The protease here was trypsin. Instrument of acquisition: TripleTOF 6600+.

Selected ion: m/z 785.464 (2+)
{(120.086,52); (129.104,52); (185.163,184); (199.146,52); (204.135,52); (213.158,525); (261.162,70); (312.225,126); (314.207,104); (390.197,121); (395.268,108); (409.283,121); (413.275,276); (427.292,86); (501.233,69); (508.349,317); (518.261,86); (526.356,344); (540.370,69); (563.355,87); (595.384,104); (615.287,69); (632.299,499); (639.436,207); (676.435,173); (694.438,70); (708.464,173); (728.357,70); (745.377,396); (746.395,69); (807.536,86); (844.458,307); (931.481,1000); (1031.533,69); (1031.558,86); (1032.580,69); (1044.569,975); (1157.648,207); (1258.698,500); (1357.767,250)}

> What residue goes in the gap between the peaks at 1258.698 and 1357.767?
A gap of 99.069 fits valine (V), residue mass 99.068.

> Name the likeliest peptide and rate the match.
IVVTLLSVLNQEGGK 0.99

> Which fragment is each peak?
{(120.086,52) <unknown>; (129.104,52) <unknown>; (185.163,184) <a_2>; (199.146,52) <unknown>; (204.135,52) <y_2>; (213.158,525) <b_2>; (261.162,70) <unknown>; (312.225,126) <b_3>; (314.207,104) <int. VTL>; (390.197,121) <y_4>; (395.268,108) <b_4-H2O>; (409.283,121) <unknown>; (413.275,276) <b_4>; (427.292,86) <int. VTLL>; (501.233,69) <y_5-NH3>; (508.349,317) <b_5-H2O>; (518.261,86) <y_5>; (526.356,344) <b_5>; (540.370,69) <unknown>; (563.355,87) <unknown>; (595.384,104) <unknown>; (615.287,69) <unknown>; (632.299,499) <y_6>; (639.436,207) <b_6>; (676.435,173) <unknown>; (694.438,70) <unknown>; (708.464,173) <b_7-H2O>; (728.357,70) <y_7-NH3>; (745.377,396) <y_7>; (746.395,69) <unknown>; (807.536,86) <b_8-H2O>; (844.458,307) <y_8>; (931.481,1000) <y_9>; (1031.533,69) <unknown>; (1031.558,86) <unknown>; (1032.580,69) <unknown>; (1044.569,975) <y_10>; (1157.648,207) <y_11>; (1258.698,500) <y_12>; (1357.767,250) <y_13>}

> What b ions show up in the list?
b2, b3, b4, b5 and b6.

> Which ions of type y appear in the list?
y2, y4, y5, y6, y7, y8, y9, y10, y11, y12 and y13.

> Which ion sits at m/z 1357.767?
That's y_13 at m/z 1357.767, in other words the last 13 residues (VTLLSVLNQEGGK), charge 1+.